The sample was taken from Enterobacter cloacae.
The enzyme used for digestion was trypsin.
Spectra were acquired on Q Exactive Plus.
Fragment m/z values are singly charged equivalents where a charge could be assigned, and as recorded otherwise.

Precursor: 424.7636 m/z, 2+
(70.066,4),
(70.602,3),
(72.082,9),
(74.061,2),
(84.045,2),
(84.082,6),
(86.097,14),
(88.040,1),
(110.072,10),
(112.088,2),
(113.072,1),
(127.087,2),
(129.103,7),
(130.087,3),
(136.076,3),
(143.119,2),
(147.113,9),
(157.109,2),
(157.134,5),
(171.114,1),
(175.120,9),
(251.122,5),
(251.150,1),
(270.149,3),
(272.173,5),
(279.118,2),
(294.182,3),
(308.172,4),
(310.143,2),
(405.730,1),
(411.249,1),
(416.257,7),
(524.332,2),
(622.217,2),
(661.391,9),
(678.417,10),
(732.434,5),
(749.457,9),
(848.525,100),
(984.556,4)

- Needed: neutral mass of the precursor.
  It is 847.513 Da, since (m/z − 1.00728) × 2 gives that value.

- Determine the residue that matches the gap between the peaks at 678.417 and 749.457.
  The separation is 71.040, consistent with alanine (A) at residue mass 71.037.

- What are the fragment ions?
  848.53 (p), 86.10 (imm L/I), 678.42 (y5), 110.07 (imm H), 661.39 (y5-17), 72.08 (imm V), 749.46 (y6), 175.12 (y1), 416.26 (p-17^2+), 272.17 (y2), 732.43 (y6-17), 70.07 (imm P), 308.17 (b3), 143.12 (a2), 112.09 (imm R-17), 524.33 (y4-17), 157.11 (y1-18), 171.11 (b2), 411.25 (y3-17)

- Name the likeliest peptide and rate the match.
  VAHLRPR
Estimated confidence: 99%

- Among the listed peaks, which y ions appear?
  y1, y2, y5 and y6.